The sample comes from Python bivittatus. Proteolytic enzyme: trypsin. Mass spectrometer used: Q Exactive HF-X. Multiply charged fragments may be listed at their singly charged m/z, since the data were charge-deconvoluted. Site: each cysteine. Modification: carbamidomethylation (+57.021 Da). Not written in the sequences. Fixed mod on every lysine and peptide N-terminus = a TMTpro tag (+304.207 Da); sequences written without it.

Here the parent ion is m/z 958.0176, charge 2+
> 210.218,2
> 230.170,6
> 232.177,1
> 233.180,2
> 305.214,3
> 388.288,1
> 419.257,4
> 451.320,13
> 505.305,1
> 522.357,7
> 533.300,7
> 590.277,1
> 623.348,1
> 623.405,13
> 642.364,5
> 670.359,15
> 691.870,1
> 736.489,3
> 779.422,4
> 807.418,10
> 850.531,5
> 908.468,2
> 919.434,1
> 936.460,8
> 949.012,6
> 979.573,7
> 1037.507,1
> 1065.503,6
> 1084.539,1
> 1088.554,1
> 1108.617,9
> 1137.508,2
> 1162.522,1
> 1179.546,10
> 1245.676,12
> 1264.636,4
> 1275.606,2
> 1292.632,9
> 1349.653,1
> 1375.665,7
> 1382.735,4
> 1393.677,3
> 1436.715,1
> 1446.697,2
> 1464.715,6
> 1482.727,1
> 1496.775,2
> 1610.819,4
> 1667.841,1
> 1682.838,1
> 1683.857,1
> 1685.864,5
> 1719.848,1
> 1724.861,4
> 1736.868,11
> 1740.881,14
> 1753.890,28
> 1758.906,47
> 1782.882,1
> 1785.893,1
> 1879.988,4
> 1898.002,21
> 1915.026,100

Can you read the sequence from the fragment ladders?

The precursor at m/z 958.0176 with charge 2+ has a neutral mass of 1914.021 Da.

y series, read from the C-terminus, beginning at water plus a proton (19.018):
y1 451.320: +432.302 = K(+304.21)
y2 522.357: +71.037 = A
y3 623.405: +101.048 = T
y4 736.489: +113.084 = L/I
y5 850.531: +114.042 = N
y6 979.573: +129.042 = E
y7 1108.617: +129.044 = E
y8 1245.676: +137.059 = H
y9 1382.735: +137.059 = H
y10 1496.775: +114.040 = N
From: last y ion; to: whole peptide (MH+); difference: 418.25 = N with the terminal +304.21

Here is the b series, read from the N-terminus and starting from a proton (1.007):
b1 419.257: +418.250 = N with the terminal +304.21
b2 533.300: +114.043 = N
b3 670.359: +137.059 = H
b4 807.418: +137.059 = H
b5 936.460: +129.042 = E
b6 1065.503: +129.043 = E
b7 1179.546: +114.043 = N
b8 1292.632: +113.086 = L/I
b9 1393.677: +101.045 = T
b10 1464.715: +71.038 = A
Between the last b ion and the whole peptide (MH+ - H2O): 432.30 = K(+304.21)

The matched peptide reads NNHHEENITAK and has a calculated mass of 1914.020 Da. The masses do not tell L from I, so that choice is not read from the ladders.

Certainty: almost certain, 99%
Fragment ions: 305.214 is tag ion; 419.257 is b1; 451.320 is y1; 505.305 is a2; 522.357 is y2; 533.300 is b2; 590.277 is b7^2; 623.348 is y8^2; 623.405 is y3; 642.364 is a3; 670.359 is b3; 691.870 is y9^2; 736.489 is y4; 779.422 is a4; 807.418 is b4; 850.531 is y5; 908.468 is a5; 919.434 is b5-17; 936.460 is b5; 949.012 is precursor-18^2; 979.573 is y6; 1037.507 is a6; 1065.503 is b6; 1108.617 is y7; 1162.522 is b7-17; 1179.546 is b7; 1245.676 is y8; 1264.636 is a8; 1275.606 is b8-17; 1292.632 is b8; 1375.665 is b9-18; 1382.735 is y9; 1393.677 is b9; 1436.715 is a10; 1446.697 is b10-18; 1464.715 is b10; 1496.775 is y10; 1915.026 is precursor